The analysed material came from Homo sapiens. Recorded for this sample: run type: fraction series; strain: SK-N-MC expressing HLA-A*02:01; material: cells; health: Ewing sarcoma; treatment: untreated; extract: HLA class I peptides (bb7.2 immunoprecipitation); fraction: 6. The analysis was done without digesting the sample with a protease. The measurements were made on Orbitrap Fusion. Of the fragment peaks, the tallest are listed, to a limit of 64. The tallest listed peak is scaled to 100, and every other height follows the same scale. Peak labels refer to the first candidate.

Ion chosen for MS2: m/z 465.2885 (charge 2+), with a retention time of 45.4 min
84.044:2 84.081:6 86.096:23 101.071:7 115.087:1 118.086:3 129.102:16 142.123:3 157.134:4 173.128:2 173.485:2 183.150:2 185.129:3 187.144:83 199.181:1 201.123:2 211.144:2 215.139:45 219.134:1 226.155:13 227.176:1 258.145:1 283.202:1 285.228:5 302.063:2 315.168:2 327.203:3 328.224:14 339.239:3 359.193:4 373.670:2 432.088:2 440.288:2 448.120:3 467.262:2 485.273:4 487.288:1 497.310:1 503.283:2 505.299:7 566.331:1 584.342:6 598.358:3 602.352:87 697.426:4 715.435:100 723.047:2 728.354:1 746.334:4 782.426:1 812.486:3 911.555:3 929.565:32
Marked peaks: 118.086 -> y_1; 219.134 -> y_2; 505.299 -> y_5; 602.352 -> y_6; 715.435 -> y_7; 215.139 -> b_2; 328.224 -> b_3; 812.486 -> b_8; 201.123 -> y_2-H2O; 258.145 -> y_3-H2O; 359.193 -> y_4-H2O; 487.288 -> y_5-H2O; 584.342 -> y_6-H2O; 697.426 -> y_7-H2O; 187.144 -> a_2; 929.565 -> prec; 183.150 -> internal LP-CO; 199.181 -> internal IL-CO; 211.144 -> internal LP; 226.155 -> internal PK; 227.176 -> internal IL; 327.203 -> internal PKT; 339.239 -> internal LPK; 440.288 -> internal LPKT; 485.273 -> internal PKTGT; 84.081 -> K-NH3 immonium; 86.096 -> L/I immonium
Best candidate: TILPKTGTV - confident, 99%
Chemical formula: C42H76N10O13 | Calculated mass: 928.5593 Da | Precursor error: +3.3 ppm | Organism: Homo sapiens | Precursor neutral mass: 928.562 Da